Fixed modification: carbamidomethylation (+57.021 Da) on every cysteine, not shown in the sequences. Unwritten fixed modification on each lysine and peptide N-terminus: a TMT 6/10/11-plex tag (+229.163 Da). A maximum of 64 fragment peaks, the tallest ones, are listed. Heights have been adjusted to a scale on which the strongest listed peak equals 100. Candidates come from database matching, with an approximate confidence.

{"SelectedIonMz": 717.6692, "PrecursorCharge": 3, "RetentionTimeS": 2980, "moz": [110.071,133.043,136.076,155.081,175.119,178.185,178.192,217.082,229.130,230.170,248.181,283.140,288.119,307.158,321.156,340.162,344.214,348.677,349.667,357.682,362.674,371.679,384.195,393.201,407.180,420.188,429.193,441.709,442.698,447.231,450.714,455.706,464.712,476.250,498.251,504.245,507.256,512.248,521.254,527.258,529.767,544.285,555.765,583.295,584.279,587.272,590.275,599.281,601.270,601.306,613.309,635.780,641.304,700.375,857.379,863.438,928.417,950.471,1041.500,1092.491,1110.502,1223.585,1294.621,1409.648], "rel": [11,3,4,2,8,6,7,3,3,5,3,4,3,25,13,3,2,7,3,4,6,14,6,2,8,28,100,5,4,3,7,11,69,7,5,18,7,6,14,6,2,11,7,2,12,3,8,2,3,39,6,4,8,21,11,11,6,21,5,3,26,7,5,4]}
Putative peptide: GGCHTDALCSYVGPGQSR
Match confidence: confident
Runners-up: n/a
Modified residues: only the fixed ones
Error: +1.0 ppm
Intensity explained: 81%
Bond coverage: 14 of 17
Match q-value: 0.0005
Organism: Homo sapiens
What each peak is:
  429.193 b6++
  464.712 b7++
  601.306 y6
  420.188 b6-H2O++
  1110.502 y10
  700.375 y7
  950.471 y9
  504.245 b3
  371.679 b5++
  521.254 b8++
  321.156 b4++
  584.279 y6-NH3
  110.071 Imm-H
  544.285 y5
  863.438 y8
  455.706 b7-H2O++
  857.379 b6
  175.119 y1
  641.304 b4
  1223.585 y11
  476.250 a3
  928.417 b7
  527.258 y5-NH3
  362.674 b5-H2O++
  613.309 a4
  512.248 b8-H2O++
  1294.621 y12
  230.170 whole tag
  1041.500 b8
  136.076 Imm-Y
  635.780 b10-H2O++
  1409.648 y13
  283.140 int. PGQ
  217.082 int. TD
  447.231 y4
  601.270 b9++
  340.162 int. GPGQ
  133.043 Imm-C(cam)
  288.119 int. TDA
  1092.491 y10-H2O
  583.295 y6-H2O
  344.214 b2
  155.081 int. GP

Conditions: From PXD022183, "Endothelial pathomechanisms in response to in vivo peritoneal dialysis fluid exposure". Organism(s): Homo sapiens. Digest: trypsin. The instrument in this experiment was Q Exactive; ions were fragmented by HCD.